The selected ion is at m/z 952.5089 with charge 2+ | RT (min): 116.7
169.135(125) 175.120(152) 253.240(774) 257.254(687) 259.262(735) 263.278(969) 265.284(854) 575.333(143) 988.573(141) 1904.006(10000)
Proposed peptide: [+304.2071]-VQEVEVPEDFGPVR - toss-up, 60%
Peak labels:
  175.120 y1
  575.333 y5
  988.573 b6
  1904.006 precursor

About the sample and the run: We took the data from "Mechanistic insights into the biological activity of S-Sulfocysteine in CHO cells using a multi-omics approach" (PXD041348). Organism(s): Cricetulus griseus. Digested with trypsin. The spectra were recorded on timsTOF Pro.